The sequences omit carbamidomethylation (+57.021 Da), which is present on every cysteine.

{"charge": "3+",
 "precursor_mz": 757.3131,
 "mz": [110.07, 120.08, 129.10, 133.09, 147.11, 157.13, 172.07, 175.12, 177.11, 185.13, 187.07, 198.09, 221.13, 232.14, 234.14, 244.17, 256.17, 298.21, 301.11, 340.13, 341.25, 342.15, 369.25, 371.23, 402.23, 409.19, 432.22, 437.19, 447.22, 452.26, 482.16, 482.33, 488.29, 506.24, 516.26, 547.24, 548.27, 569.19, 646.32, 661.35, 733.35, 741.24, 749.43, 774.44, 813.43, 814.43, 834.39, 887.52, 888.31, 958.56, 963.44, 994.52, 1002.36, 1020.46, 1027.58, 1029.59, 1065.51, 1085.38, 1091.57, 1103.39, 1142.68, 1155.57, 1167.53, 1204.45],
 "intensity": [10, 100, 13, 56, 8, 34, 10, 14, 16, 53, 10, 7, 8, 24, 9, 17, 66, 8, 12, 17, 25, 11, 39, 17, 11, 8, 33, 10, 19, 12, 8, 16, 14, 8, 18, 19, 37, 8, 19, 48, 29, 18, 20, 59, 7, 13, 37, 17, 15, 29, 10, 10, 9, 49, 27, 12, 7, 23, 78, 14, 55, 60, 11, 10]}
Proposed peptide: GDGHDSGDFNTFGETSVDAEGR - 99%
Modified residues: none
Chemical formula: C92H132N28O40
Matched intensity: 31%
Source protein: Protein phosphatase 1 regulatory subunit 21 (LOC118275637, A0A2H1WQV2)
Position in protein: 281-302
Taxon: Spodoptera frugiperda
Peak labels: immonium H 110.07 | immonium F 120.08 | y1+ 175.12 | y2+ 232.14 | y8-NH3++ 409.19 | y4+ 432.22 | b5+ 482.16 | y5+ 547.24 | b6+ 569.19 | y6+ 646.32 | y7+ 733.35 | b8+ 741.24 | y8+ 834.39 | b9+ 888.31 | y9+ 963.44 | b10+ 1002.36 | y10+ 1020.46 | b11-H2O+ 1085.38 | b11+ 1103.39 | y11+ 1167.53

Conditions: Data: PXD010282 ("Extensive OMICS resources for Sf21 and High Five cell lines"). The study's record names Spodoptera frugiperda and Trichoplusia ni. Sample details: strain: Sf21; material: cells; extract: tryptic peptides, high pH reversed-phase prefractionated; method: MaxQuant Andromeda peak list, HCD FTMS. Digestion protease: trypsin. The peak lists were processed by MaxQuant, which moves fragments of known charge to their 1+ m/z.